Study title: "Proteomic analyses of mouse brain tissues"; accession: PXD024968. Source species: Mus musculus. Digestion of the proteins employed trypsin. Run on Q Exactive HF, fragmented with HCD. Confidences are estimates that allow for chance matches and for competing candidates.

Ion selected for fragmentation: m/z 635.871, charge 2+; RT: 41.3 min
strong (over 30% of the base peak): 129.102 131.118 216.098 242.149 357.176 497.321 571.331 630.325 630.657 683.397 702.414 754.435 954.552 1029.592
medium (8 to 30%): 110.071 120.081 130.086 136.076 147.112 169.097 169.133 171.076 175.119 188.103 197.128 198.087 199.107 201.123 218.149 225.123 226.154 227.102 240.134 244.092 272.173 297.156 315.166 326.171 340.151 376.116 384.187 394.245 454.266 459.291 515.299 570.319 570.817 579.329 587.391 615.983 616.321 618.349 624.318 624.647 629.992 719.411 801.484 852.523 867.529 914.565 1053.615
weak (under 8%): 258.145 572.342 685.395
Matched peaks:
y1 +K 147.112
y2 +A 218.149
y4 +LQ 459.291
y5 +K 587.391
y6 +D 702.414
y7 +V 801.484
y8 +L 914.565
y9 +D 1029.592
y9^2 515.299
y10^2 +Q 579.329
b2 +LQ 242.149
b3 +D 357.176
y1-H2O 129.102
y1-NH3 130.086
y2-NH3 201.123
y10-H2O^2 570.319
y10-NH3^2 570.817
b2-NH3 225.123
b3-NH3 340.151
b8-H2O^2 454.266
Best match: LQDLVDKLQAK
Estimated confidence: 99%
Formula: C56H99N15O18
Calculated monoisotopic mass: 1269.7293 Da
Explained intensity: 38%
Backbone bonds with an ion: 9 of 10
Neutral mass: 1269.727 Da
Order taken from the database: L8-Q9
Another precursor seems to contribute: NTVSLAWPKPR, charge 2, m/z 634.86; its peaks: y1 175.119, b2 216.098, y2 272.173, b3 315.166, y4 497.321, y5 683.397, y6 754.435, y8 954.552, y9 1053.615